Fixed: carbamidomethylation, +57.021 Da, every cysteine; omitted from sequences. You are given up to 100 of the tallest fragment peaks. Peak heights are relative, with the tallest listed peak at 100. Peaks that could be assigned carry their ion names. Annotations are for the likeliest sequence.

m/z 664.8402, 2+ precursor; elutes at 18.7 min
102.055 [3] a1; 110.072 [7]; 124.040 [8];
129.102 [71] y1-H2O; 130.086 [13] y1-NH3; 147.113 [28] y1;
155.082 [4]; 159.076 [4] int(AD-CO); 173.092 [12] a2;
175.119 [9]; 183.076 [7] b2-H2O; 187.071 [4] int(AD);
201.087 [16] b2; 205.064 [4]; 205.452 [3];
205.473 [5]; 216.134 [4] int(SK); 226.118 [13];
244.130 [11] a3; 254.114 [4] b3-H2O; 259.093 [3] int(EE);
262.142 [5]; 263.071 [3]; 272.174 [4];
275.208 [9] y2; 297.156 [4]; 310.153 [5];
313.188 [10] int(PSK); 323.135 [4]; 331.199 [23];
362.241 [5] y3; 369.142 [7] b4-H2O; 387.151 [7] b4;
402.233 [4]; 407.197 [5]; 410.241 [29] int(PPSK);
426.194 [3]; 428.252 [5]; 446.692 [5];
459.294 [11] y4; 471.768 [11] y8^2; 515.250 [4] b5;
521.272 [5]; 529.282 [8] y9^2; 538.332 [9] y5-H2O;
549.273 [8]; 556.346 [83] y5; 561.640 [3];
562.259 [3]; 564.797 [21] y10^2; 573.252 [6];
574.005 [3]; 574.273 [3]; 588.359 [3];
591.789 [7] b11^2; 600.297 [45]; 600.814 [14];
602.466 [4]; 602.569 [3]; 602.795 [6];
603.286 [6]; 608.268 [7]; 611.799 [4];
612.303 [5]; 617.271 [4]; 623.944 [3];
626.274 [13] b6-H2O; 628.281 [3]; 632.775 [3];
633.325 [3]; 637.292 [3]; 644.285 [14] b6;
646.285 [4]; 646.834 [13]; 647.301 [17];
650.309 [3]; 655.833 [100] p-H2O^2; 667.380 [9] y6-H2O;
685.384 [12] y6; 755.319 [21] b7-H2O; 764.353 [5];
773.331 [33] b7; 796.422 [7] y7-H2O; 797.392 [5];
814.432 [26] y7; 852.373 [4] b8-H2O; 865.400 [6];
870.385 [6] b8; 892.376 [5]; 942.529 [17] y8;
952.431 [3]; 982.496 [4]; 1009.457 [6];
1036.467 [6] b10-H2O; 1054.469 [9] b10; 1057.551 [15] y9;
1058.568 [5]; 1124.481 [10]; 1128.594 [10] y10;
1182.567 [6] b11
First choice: EAADKEEPPSKK
Conf.: secure, 99%
Modifications: none; Monoisotopic mass: 1327.6620 Da; From protein: Cleavage and polyadenylation specificity factor subunit 1 (CPSF1, Q10570); Position in protein: 410-421

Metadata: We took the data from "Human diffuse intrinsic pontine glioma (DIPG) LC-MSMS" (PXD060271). Organism of origin: Homo sapiens. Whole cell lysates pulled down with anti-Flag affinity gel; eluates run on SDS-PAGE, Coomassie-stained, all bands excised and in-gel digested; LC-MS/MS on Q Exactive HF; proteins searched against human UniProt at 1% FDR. The sample was digested using trypsin. Run on Q Exactive HF, fragmented with HCD.